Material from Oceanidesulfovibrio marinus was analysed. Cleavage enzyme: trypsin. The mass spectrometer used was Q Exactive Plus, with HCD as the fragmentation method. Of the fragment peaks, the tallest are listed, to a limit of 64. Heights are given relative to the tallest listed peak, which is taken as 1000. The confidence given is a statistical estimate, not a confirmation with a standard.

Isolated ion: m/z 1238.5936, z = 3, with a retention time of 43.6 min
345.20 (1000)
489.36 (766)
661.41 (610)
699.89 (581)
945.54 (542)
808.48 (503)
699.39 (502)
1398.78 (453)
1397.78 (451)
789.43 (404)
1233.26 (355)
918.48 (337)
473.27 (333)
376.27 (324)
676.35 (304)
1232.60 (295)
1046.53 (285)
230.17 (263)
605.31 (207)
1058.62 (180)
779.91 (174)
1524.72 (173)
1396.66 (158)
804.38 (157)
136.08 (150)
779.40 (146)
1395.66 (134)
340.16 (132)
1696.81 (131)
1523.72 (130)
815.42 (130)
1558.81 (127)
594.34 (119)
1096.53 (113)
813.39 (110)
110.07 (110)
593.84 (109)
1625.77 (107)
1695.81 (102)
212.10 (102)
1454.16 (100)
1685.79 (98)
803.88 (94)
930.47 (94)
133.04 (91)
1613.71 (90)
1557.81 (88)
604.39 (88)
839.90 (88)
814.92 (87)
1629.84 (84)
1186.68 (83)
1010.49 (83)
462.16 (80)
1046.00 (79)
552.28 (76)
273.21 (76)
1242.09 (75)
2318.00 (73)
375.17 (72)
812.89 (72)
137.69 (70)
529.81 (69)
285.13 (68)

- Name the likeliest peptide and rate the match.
  (tmt)-DPYALEQGEYQTAC(cam)TEAC(cam)PNGAIHFGDLK(tmt)
Probability: 99%

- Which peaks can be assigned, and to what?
  110.07 [H immonium], 133.04 [C(cam) immonium], 136.08 [Y immonium], 212.10 [int(PN)], 230.17 [cleaved tag], 285.13 [int(HF)], 340.16 [int(PNGA)], 345.20 [b1], 376.27 [y1], 462.16 [int(AC(cam)TE)], 473.27 [y6^2], 489.36 [y2], 529.81 [y7^2], 593.84 [y9^2], 594.34 [y9^2 13C], 604.39 [y3], 605.31 [b3], 661.41 [y4], 676.35 [b4], 699.39 [y11^2], 699.89 [y11^2 13C], 779.40 [y12^2], 779.91 [y12^2 13C], 789.43 [b5], 808.48 [y5], 814.92 [y13^2], 815.42 [y13^2 13C], 918.48 [b6], 945.54 [y6], 1046.53 [b7], 1058.62 [y7], 1186.68 [y9], 1232.60 [b9], 1395.66 [b10], 1396.66 [b10 13C], 1397.78 [y11], 1398.78 [y11 13C], 1454.16 [y24-H2O^2], 1523.72 [b11], 1524.72 [b11 13C], 1557.81 [y12], 1558.81 [y12 13C], 1695.81 [b13], 1696.81 [b13 13C]

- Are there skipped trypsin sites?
  No site was missed.

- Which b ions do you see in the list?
  b1, b3, b4, b5, b6, b7, b9, b10, b11 and b13.